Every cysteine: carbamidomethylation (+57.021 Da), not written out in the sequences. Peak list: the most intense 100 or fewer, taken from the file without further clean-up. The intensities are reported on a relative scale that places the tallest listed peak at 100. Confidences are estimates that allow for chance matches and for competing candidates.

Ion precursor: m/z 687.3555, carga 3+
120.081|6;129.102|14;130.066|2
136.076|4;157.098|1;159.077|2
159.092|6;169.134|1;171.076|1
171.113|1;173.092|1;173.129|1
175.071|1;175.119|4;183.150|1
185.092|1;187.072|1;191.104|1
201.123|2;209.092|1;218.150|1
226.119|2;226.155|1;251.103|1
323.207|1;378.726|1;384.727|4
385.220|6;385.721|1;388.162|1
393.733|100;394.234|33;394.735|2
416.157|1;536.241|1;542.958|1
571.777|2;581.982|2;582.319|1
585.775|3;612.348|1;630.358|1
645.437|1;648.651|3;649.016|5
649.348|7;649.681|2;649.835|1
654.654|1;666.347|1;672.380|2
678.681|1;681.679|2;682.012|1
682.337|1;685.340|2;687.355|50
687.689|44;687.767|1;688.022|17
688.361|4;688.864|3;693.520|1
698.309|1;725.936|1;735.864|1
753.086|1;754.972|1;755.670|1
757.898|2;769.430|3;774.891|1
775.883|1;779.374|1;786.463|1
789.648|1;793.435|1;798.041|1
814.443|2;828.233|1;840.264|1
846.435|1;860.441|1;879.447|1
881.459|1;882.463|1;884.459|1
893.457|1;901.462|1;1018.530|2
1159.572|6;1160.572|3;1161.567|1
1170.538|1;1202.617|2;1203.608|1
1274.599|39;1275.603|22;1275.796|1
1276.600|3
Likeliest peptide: DGGWLRPVMFDPSSRIAR - good
Modified residues: none
Formula: C91H142N28O25S
Calculated monoisotopic mass: 2059.0422 Da
Matched peaks:
393.733  y7++
687.355  precursor+++
687.689  precursor+++ iso1
1274.599  b11+
394.234  y7++ iso1
1275.603  b11+ iso1
688.022  precursor+++ iso2
649.348  y17+++ iso1
159.092  imm. W
385.220  y7-NH3++
120.081  imm. F
1159.572  b10+
649.016  y17+++
175.119  y1+
384.727  y7-H2O++
688.361  precursor+++ iso3
1276.600  b11+ iso2
1160.572  b10+ iso1
769.430  y7-NH3+
394.735  y7++ iso2
672.380  y6-NH3+
757.898  y13-NH3++
814.443  y14-NH3++
571.777  b10-NH3++
681.679  precursor-NH3+++
685.340  b6+
649.681  y17+++ iso2
185.092  PS internal
612.348  PSSRIA internal
1161.567  b10+ iso2
881.459  b8+
786.463  y7+
682.012  precursor-NH3+++ iso1
388.162  a4+
882.463  b8+ iso1
416.157  b4+
884.459  y8-NH3+
385.721  y7-NH3++ iso1
157.098  PS-CO internal
175.071  SS internal

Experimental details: The sample was obtained from Trichoplusia ni. Experimental condition: strain: High Five cells; material: purified recombinant human UBR4/KCMF1/CALM1 complex with copurified insect proteins; extract: HisTrap affinity and size-exclusion purification. Enzyme used for proteolysis: Asp-N. How were the spectra acquired? On Orbitrap Exploris 480, using HCD.